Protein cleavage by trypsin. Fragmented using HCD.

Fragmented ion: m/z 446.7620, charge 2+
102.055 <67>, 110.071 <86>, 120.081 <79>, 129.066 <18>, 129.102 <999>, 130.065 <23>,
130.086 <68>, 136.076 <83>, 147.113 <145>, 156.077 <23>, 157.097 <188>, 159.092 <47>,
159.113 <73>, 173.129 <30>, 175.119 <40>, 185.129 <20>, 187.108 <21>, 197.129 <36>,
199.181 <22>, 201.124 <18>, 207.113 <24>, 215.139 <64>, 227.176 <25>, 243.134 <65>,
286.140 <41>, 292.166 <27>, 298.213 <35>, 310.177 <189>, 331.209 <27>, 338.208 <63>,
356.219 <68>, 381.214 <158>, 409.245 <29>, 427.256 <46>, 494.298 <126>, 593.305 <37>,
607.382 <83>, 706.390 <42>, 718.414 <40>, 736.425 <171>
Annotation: 147.11: y1 | 310.18: y2 | 381.21: y3 | 494.30: y4 | 607.38: y5 | 736.43: y6 | 157.10: b2 | 286.14: b3 | 130.09: y1-17 | 292.17: y2-18 | 718.41: y6-18 | 409.25: y7-18^2+ | 129.10: a2 | 185.13: LA internal | 199.18: IL-28 internal | 215.14: EI-28 internal | 227.18: IL internal | 243.13: EI internal | 298.21: ILA internal | 338.21: EIL-18 internal | 356.22: EIL internal | 427.26: EILA internal | 102.06: immonium E | 136.08: immonium Y
Peptide: GVEILAYK [99%]
Modifications: none
Theoretical neutral mass: 891.5066 Da
Error: +3.2 ppm
Intensity explained: 82%
Backbone bonds with an ion: 6 of 7
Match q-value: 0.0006
Residues the ladder does not order: G1-V2